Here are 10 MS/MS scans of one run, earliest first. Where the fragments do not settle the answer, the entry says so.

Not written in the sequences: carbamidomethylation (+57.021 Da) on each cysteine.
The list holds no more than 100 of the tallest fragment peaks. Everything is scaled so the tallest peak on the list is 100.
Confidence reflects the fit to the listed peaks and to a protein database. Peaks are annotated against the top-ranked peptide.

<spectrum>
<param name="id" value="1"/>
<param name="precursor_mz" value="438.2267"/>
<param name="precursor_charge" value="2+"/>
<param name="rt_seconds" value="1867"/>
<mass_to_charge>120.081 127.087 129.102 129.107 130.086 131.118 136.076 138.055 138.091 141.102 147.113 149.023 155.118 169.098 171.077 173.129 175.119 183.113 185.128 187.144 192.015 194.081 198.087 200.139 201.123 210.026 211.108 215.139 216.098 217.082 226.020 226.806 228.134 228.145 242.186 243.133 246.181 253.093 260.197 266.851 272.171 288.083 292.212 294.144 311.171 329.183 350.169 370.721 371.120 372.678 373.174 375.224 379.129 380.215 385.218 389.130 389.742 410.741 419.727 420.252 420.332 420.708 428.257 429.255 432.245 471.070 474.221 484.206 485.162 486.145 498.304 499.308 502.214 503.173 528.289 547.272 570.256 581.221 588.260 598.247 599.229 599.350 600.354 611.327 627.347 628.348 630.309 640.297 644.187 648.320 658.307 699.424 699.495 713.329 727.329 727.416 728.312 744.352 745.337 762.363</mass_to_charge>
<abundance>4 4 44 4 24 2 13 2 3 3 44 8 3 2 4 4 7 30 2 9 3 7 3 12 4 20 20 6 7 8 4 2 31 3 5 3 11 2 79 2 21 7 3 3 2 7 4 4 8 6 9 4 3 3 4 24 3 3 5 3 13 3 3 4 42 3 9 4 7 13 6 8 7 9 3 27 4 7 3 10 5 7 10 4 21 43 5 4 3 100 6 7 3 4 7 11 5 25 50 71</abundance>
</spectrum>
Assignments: 129.102 = y_1-H2O, 130.086 = y_1-NH3, 147.113 = y_1, 198.087 = int. NT-H2O, 200.139 = a_2, 211.108 = b_2-NH3, 216.098 = int. NT, 217.082 = int. TN(deam), 228.134 = b_2, 242.186 = y_2-H2O, 260.197 = y_2, 288.083 = int. N(deam)GD, 311.171 = b_3-H2O, 329.183 = b_3, 372.678 = y_7-H2O++, 373.174 = y_7-NH3++, 375.224 = y_3, 389.130 = int. TN(deam)GD, 432.245 = y_4, 484.206 = b_5-NH3, 547.272 = y_5, 598.247 = b_6-H2O, 599.229 = b_6-NH3, 630.309 = y_6-H2O, 648.320 = y_6, 744.352 = y_7-H2O, 745.337 = y_7-NH3, 762.363 = y_7
Rank 1: LNTN(deam)GDIK
Assignment confidence: 0.99

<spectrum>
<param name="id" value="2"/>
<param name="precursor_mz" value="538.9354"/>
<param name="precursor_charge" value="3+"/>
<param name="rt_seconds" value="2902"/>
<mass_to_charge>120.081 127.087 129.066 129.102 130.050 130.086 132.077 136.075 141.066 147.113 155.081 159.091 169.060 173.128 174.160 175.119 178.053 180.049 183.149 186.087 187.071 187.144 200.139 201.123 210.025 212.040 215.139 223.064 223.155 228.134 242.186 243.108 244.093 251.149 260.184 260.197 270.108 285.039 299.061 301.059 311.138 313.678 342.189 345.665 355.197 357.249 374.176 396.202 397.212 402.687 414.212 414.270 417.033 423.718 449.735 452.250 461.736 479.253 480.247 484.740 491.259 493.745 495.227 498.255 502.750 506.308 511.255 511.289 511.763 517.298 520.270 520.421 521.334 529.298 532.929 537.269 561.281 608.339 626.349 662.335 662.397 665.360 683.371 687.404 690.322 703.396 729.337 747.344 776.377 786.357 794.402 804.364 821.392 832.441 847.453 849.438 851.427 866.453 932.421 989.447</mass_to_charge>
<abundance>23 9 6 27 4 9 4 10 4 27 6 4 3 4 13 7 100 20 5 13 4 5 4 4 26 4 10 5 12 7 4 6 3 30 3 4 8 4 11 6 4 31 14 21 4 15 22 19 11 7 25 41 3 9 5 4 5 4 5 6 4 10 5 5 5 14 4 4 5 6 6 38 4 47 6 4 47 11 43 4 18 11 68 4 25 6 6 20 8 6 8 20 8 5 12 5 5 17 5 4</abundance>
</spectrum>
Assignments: 120.081 = imm(F), 127.087 = int. GP-CO, 129.102 = y_1-H2O, 130.086 = y_1-NH3, 136.075 = imm(Y), 147.113 = y_1, 155.081 = int. GP, 169.060 = int. EG-H2O, 186.087 = int. GQ, 187.071 = int. EG, 223.155 = a_2, 242.186 = y_2-H2O, 243.108 = int. GGQ, 244.093 = int. EGG, 251.149 = b_2, 260.197 = y_2, 270.108 = int. GPN(deam), 311.138 = int. YF, 313.678 = y_6++, 342.189 = y_7++, 345.665 = b_5++, 357.249 = y_3, 374.176 = b_6++, 396.202 = b_3-H2O, 402.687 = b_7++, 414.212 = b_3, 414.270 = y_4, 480.247 = int. PN(deam)GPL, 495.227 = b_9++, 529.298 = y_5, 532.929 = precursor-H2O+++, 561.281 = b_4, 626.349 = y_6, 683.371 = y_7, 690.322 = b_5, 729.337 = b_6-H2O, 747.344 = b_6, 786.357 = b_7-H2O, 794.402 = y_8-NH3, 804.364 = b_7, 851.427 = y_9-NH3, 932.421 = b_8, 989.447 = b_9
Rank 1: HLYFEGGQGPN(deam)GPLK
Assignment confidence: 0.99

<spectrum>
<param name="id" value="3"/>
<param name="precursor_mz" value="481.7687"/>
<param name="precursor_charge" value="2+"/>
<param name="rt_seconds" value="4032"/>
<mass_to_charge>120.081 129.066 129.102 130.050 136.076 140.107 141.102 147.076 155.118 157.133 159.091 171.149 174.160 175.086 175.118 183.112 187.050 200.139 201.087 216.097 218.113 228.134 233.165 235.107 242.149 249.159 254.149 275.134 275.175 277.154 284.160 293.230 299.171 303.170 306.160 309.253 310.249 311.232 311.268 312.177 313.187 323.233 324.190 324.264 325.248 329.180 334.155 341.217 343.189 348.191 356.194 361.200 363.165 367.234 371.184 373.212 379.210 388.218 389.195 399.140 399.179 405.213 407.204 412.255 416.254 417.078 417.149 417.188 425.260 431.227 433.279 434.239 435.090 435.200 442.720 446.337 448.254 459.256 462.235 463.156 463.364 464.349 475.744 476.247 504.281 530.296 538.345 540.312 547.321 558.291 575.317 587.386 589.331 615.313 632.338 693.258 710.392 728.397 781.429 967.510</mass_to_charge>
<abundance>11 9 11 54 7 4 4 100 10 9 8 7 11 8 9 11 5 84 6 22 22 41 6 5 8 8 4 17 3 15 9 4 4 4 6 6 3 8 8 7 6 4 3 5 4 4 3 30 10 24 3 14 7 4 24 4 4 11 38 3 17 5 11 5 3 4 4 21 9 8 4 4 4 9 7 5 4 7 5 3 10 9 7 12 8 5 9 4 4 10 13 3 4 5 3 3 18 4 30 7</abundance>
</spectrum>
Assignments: 129.066 = y_1-H2O, 130.050 = y_1-NH3, 136.076 = imm(Y), 147.076 = y_1, 200.139 = a_2, 201.087 = y_2-NH3, 218.113 = y_2, 228.134 = b_2, 242.149 = int. AIG, 275.134 = y_3, 313.187 = int. AIGA, 324.190 = b_3-NH3, 341.217 = b_3, 348.191 = int. LYA, 388.218 = y_4, 405.213 = int. YAIG, 459.256 = y_5, 504.281 = b_4, 547.321 = a_5, 558.291 = b_5-NH3, 575.317 = b_5, 728.397 = b_7-NH3
Rank 1: NILYAIGAQ
Assignment confidence: 0.99

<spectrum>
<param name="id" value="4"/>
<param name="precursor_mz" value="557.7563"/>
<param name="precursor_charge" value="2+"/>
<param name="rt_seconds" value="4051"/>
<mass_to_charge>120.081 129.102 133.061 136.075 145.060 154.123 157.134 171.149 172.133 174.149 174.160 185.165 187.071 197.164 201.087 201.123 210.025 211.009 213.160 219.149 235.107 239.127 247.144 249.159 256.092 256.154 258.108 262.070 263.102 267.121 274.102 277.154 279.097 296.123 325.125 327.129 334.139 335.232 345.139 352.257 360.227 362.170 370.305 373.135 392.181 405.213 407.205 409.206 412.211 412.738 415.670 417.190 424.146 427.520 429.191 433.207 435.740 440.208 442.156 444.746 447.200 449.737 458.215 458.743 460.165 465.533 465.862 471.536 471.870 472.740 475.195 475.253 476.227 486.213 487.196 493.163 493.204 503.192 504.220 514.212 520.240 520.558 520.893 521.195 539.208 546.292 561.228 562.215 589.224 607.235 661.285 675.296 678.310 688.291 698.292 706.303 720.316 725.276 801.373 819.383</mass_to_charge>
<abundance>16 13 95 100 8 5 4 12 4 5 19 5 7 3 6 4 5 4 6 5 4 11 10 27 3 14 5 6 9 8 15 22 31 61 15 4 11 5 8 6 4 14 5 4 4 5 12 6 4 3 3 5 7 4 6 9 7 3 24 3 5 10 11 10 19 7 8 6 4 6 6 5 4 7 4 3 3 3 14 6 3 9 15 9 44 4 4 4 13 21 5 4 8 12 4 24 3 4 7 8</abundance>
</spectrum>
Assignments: 120.081 = imm(F), 133.061 = y_1, 136.075 = imm(Y), 145.060 = b_2, 185.165 = int. VL-CO, 187.071 = int. GE, 201.087 = int. EA, 213.160 = int. VL, 219.149 = int. FV-CO, 235.107 = int. DF-CO, 247.144 = int. FV, 249.159 = int. LY-CO, 256.092 = b_3-H2O, 258.108 = int. GEA, 263.102 = int. DF, 274.102 = b_3, 277.154 = int. LY, 279.097 = y_2-NH3, 296.123 = y_2, 327.129 = b_4-H2O, 334.139 = int. ADF, 345.139 = b_4, 360.227 = int. FVL, 362.170 = int. DFV, 373.135 = int. GEAD, 392.181 = y_3-NH3, 409.206 = y_3, 433.207 = int. ADFV, 442.156 = b_5-H2O, 460.165 = b_5, 475.253 = int. DFVL, 589.224 = b_6-H2O, 607.235 = b_6, 678.310 = a_7, 688.291 = b_7-H2O, 706.303 = b_7, 801.373 = b_8-H2O, 819.383 = b_8
Rank 1: SGEADFVLYN
Assignment confidence: 0.99

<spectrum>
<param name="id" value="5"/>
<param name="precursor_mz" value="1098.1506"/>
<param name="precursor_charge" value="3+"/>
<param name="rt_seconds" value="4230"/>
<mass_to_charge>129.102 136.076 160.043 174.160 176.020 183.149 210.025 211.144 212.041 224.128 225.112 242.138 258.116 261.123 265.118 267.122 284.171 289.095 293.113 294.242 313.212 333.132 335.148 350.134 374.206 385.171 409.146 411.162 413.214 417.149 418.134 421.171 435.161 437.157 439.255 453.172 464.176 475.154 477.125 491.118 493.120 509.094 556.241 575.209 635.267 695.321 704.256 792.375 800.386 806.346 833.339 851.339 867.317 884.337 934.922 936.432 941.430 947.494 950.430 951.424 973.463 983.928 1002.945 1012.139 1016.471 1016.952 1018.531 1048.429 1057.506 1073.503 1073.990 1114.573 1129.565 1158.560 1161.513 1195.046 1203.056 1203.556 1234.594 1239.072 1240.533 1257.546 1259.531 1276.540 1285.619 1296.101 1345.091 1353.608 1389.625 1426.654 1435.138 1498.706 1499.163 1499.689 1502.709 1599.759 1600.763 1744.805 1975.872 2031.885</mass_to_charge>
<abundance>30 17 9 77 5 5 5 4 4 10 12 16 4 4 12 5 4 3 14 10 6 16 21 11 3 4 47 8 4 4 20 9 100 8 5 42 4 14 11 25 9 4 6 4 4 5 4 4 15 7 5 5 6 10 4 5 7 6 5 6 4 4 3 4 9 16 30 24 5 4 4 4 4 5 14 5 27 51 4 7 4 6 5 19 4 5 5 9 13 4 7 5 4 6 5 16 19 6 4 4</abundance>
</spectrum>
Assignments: 129.102 = y_1-H2O, 136.076 = imm(Y), 265.118 = a_2, 284.171 = y_2, 293.113 = b_2, 350.134 = b_3, 413.214 = y_3, 421.171 = b_4, 867.317 = b_8-NH3, 884.337 = b_8, 1257.546 = b_11, 1345.091 = y_23-H2O++
Rank 1: YEGAYDNAPYIGSCQPM(ox)LDISQWSDEHK isolated at M+2
Assignment confidence: 0.70
Not ruled out: another sequence or form (0.30)

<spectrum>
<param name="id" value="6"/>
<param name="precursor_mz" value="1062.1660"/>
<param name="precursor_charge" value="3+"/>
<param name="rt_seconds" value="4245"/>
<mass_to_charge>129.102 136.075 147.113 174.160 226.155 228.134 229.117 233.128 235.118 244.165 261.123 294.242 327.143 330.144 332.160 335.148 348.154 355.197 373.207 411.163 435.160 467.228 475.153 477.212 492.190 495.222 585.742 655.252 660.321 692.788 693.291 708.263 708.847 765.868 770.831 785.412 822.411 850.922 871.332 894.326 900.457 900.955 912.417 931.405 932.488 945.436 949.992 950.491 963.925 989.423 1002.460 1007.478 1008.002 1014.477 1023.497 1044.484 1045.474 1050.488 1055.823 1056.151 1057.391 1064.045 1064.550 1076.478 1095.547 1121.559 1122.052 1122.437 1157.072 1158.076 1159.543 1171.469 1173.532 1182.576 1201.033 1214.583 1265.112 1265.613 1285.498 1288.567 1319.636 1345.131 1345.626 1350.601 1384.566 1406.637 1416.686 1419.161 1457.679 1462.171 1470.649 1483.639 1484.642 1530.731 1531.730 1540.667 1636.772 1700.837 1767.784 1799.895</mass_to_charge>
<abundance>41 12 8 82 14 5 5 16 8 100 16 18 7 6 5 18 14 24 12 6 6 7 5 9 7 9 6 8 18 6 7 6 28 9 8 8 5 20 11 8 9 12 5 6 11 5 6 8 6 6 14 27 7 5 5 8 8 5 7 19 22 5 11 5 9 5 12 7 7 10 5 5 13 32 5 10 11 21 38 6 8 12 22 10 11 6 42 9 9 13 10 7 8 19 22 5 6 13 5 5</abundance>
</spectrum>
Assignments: 129.102 = y_1-H2O, 136.075 = imm(Y), 147.113 = y_1, 226.155 = y_2-H2O, 228.134 = int. IN, 229.117 = int. DI, 233.128 = a_2, 235.118 = int. PH, 244.165 = y_2, 261.123 = b_2, 330.144 = b_3-H2O, 332.160 = int. PSF, 348.154 = b_3, 355.197 = y_3-H2O, 373.207 = y_3, 467.228 = a_4, 477.212 = b_4-H2O, 492.190 = int. PSFC, 495.222 = b_4, 655.252 = b_5, 660.321 = y_11++, 708.263 = int. PSFCTD, 708.847 = y_12++, 765.868 = y_13++, 785.412 = y_7, 822.411 = y_14++, 850.922 = y_15++, 871.332 = b_7, 900.457 = y_16++, 900.955 = y_16++ M+1, 932.488 = y_8, 949.992 = y_17++, 950.491 = y_17++ M+1, 1007.478 = y_27+++, 1055.823 = precursor-H2O+++, 1056.151 = precursor-NH3+++, 1057.391 = b_9, 1064.045 = y_19++, 1064.550 = y_19++ M+1, 1095.547 = y_9, 1121.559 = y_20++, 1122.052 = y_20++ M+1, 1157.072 = y_21++, 1182.576 = y_10, 1214.583 = y_22++, 1265.112 = y_23++, 1265.613 = y_23++ M+1, 1285.498 = b_11, 1319.636 = y_11, 1345.131 = y_24++, 1345.626 = y_24++ M+1, 1384.566 = b_12, 1416.686 = y_12, 1462.171 = y_26++, 1470.649 = b_26++, 1483.639 = b_13, 1484.642 = b_13 M+1, 1530.731 = y_13, 1531.730 = y_13 M+1, 1540.667 = b_14, 1700.837 = y_15, 1767.784 = b_16, 1799.895 = y_16
Rank 1: YPSFCTDADIDVVGINPHSYFNANIEPK isolated at M+1
Assignment confidence: 0.85
Not ruled out: PYSFCTDADIDVVGINPHSYFNANIEPK isolated at M+1 (0.15)
These differ by one swap of neighbours.

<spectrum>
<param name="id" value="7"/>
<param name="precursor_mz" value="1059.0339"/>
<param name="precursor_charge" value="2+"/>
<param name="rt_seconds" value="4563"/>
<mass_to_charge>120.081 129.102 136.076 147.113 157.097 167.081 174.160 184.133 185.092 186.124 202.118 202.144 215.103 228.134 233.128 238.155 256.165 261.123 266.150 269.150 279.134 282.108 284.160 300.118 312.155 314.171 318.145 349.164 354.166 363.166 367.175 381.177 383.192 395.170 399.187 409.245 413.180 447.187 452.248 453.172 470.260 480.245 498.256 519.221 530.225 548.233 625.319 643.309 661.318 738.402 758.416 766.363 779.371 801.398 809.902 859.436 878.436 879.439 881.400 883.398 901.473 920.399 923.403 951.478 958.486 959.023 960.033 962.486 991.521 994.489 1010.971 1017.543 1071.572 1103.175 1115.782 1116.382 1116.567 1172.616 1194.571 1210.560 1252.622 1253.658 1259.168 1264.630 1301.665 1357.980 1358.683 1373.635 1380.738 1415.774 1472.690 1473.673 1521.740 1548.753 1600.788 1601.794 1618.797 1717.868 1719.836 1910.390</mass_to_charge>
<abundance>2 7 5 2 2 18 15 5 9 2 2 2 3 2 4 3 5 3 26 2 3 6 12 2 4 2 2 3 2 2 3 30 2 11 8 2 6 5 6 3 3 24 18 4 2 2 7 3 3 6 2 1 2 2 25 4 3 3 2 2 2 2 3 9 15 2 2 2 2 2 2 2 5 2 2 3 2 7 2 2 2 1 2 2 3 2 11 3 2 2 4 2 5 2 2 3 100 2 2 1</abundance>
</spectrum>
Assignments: 129.102 = y_1-H2O, 136.076 = imm(Y), 147.113 = y_1, 157.097 = int. PS-CO, 167.081 = int. PS-H2O, 185.092 = int. PS, 215.103 = b_2, 233.128 = int. PY-CO, 261.123 = int. PY, 282.108 = int. DPS-H2O, 284.160 = a_3, 300.118 = int. DPS, 312.155 = b_3, 318.145 = int. PYG, 381.177 = b_4-H2O, 399.187 = b_4, 409.245 = y_3, 447.187 = int. PYGE, 470.260 = a_5, 480.245 = b_5-H2O, 498.256 = b_5, 548.233 = int. PYGET, 625.319 = y_5, 661.318 = int. PYGETI, 738.402 = y_6, 809.902 = y_14++, 859.436 = y_15++, 901.473 = y_7, 951.478 = y_17++, 958.486 = y_8, 1071.572 = y_9, 1172.616 = y_10, 1301.665 = y_11, 1358.683 = y_12, 1521.740 = y_13, 1600.788 = y_14-H2O, 1601.794 = y_14-H2O M+1, 1618.797 = y_14, 1717.868 = y_15
Rank 1: VDPSVPYGETIGYISEYVK isolated at M+1
Assignment confidence: 0.99

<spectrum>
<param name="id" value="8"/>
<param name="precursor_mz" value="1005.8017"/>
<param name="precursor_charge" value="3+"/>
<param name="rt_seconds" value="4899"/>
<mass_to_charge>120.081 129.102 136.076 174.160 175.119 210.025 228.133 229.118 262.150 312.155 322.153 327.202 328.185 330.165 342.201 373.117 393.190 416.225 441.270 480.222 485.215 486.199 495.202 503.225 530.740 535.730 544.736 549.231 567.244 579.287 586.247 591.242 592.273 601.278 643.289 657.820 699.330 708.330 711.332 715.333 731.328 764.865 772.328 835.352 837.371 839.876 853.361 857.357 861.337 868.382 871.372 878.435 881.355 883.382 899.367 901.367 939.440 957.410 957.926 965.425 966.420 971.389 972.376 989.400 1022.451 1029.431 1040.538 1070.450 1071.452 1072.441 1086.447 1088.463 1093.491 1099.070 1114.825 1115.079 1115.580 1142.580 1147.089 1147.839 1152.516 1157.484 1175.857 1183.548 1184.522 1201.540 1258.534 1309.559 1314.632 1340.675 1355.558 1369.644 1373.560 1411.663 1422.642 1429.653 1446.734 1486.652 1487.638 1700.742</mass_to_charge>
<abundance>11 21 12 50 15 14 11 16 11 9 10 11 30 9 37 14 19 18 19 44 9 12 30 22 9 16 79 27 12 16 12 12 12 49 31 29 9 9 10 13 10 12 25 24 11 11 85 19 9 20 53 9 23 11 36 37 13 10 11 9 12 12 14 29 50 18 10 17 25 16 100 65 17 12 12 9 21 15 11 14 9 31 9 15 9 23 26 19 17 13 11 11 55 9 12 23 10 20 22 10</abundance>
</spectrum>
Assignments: 136.076 = imm(Y), 175.119 = y_1, 312.155 = int. TID-H2O, 322.153 = y_2, 328.185 = int. LDV, 330.165 = int. TID, 342.201 = int. LLD, 373.117 = b_3-NH3, 393.190 = y_3, 416.225 = y_4-CH4SO, 441.270 = int. VLLD, 480.222 = y_4, 485.215 = b_4-H2O, 486.199 = b_4-NH3, 503.225 = b_4, 579.287 = y_5-CH4SO, 643.289 = y_5, 708.330 = y_6-CH4SO, 772.328 = y_6, 837.371 = y_7-CH4SO, 861.337 = b_7, 901.367 = y_7, 965.425 = y_8-CH4SO, 966.420 = y_8-CH4SO M+1, 971.389 = b_8-H2O, 972.376 = b_8-NH3, 989.400 = b_8, 1022.451 = y_9-CH4SO, 1029.431 = y_8, 1070.450 = b_9-H2O, 1071.452 = b_9-H2O M+1, 1086.447 = y_9, 1088.463 = b_9, 1093.491 = y_10-CH4SO, 1157.484 = y_10, 1183.548 = b_10-H2O, 1184.522 = b_10-NH3, 1201.540 = b_10, 1258.534 = y_11, 1309.559 = y_12-CH4SO, 1314.632 = b_11, 1355.558 = y_12-H2O, 1373.560 = y_12, 1411.663 = b_12-H2O, 1422.642 = y_13-CH4SO, 1429.653 = b_12, 1486.652 = y_13, 1700.742 = y_15
Rank 1: QCTIDDQQVLLDVLDTAGQEEYSAM(ox)R isolated at M+1
Assignment confidence: 0.90

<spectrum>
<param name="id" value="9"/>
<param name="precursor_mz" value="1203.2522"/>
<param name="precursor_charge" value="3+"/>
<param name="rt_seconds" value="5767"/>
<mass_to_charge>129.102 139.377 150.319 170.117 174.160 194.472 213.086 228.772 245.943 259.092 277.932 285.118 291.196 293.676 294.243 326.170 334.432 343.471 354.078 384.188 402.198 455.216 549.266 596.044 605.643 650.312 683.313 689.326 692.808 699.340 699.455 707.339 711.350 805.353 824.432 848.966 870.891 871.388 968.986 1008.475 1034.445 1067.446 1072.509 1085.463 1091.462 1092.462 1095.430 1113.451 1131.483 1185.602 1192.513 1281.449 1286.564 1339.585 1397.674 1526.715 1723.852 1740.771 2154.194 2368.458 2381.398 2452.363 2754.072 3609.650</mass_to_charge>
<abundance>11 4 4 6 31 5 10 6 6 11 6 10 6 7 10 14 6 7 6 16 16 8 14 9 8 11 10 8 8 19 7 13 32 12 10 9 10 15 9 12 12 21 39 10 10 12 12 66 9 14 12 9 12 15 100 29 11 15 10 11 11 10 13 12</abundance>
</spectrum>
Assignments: 129.102 = y_1-H2O, 285.118 = b_3-H2O, 326.170 = int. PVE, 384.188 = b_4-H2O, 402.198 = b_4, 455.216 = int. PVEE, 549.266 = b_5, 650.312 = b_6, 689.326 = b_7-H2O, 699.340 = y_12++, 707.339 = b_7, 805.353 = y_6, 1008.475 = b_10, 1072.509 = y_9, 1185.602 = y_10, 1286.564 = b_12, 1397.674 = y_12, 1526.715 = y_13, 1740.771 = b_16
Rank 1: SNTVFTGPGFYDPVEELLIEPDLPGICYSFTK isolated at M+2
Assignment confidence: 0.90

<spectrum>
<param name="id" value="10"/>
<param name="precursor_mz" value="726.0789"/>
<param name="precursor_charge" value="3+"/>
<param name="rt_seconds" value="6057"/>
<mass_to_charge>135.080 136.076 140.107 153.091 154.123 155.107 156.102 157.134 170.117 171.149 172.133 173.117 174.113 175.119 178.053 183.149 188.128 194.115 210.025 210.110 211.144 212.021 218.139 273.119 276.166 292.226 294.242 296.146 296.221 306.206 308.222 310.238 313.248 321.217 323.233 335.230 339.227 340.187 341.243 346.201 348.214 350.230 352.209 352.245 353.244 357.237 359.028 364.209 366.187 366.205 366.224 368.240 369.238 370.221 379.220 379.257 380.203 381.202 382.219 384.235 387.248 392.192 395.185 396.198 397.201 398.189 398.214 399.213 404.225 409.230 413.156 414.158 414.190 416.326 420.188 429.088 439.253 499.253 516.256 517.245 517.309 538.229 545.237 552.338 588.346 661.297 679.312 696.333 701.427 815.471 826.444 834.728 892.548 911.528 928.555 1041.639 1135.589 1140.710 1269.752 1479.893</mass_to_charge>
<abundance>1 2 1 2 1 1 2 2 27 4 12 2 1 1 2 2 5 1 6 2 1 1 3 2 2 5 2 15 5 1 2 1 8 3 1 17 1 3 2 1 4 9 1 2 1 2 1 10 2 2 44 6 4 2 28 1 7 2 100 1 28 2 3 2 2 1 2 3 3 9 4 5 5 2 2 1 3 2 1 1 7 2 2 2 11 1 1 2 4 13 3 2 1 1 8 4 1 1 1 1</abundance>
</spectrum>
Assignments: 136.076 = imm(Y), 175.119 = y_1, 273.119 = b_3, 276.166 = y_2, 392.192 = a_4, 404.225 = y_3, 420.188 = b_4, 517.309 = y_4, 588.346 = y_5, 679.312 = b_6-NH3, 696.333 = b_6, 701.427 = y_6, 815.471 = y_7, 911.528 = y_8-NH3, 928.555 = y_8, 1041.639 = y_9, 1140.710 = y_10, 1269.752 = y_11, 1479.893 = y_13
Rank 1: ASNFYLPLEVIINLAIQTR isolated at M+1
Assignment confidence: 0.90

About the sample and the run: Source species: Candida albicans. Biofilm EVs (20 µg protein) lysed in SDS with sonication, TCA precipitated, SP3 bead cleanup, DTT/IAA, Trypsin/Lys-C digestion; nanoLC (PepMap C18) coupled to Q Exactive, data-dependent MS/MS, Mascot search against Swiss-Prot Fungi. Protein cleavage by trypsin. These spectra were measured on Q Exactive HF.